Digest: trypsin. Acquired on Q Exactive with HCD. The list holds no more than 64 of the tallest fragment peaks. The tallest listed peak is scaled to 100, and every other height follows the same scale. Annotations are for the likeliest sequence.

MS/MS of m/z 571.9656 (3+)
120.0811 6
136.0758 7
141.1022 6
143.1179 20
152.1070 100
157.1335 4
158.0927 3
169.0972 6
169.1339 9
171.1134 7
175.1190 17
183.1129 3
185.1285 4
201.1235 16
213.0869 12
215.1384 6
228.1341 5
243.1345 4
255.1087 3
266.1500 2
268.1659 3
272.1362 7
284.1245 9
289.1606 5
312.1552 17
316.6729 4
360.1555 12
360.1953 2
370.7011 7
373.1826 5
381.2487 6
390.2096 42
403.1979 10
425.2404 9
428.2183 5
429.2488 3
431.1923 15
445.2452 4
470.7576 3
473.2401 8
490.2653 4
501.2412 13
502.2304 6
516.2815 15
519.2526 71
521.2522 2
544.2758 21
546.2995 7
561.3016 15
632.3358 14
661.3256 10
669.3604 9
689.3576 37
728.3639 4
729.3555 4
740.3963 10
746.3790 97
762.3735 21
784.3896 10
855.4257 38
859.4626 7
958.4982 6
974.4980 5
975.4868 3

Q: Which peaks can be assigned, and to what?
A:
175.12 → y1 +R
289.16 → y2 +N
390.21 → y3 +T
519.25 → y4 +E
632.34 → y5 +L
316.67 → y5 2+
689.36 → y6 +G
746.38 → y7 +G
859.46 → y8 +I
974.50 → y9 +D
169.10 → b2 +AP
284.12 → b3 +D
431.19 → b4 +F
544.28 → b5 +L
740.40 → b6 +K(cr)
370.70 → b6 2+
855.43 → b7 +D
428.22 → b7 2+
158.09 → y1-NH3
272.14 → y2-NH3
373.18 → y3-NH3
501.24 → y4-H2O
502.23 → y4-NH3
728.36 → y7-H2O
729.36 → y7-NH3
141.10 → a2
403.20 → a4
516.28 → a5
143.12 → internal-IG-CO
171.11 → internal-IG
213.09 → internal-PD
215.14 → internal-LE-CO
228.13 → internal-IGG
243.13 → internal-LE
312.16 → internal-K(cr)D
360.16 → internal-PDF
425.24 → internal-LK(cr)D
473.24 → internal-PDFL
669.36 → internal-PDFLK(cr)
784.39 → internal-PDFLK(cr)D
120.08 → imm(F)

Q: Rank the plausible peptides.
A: APDFLK(cr)DIGGLETNR (prob. 99%)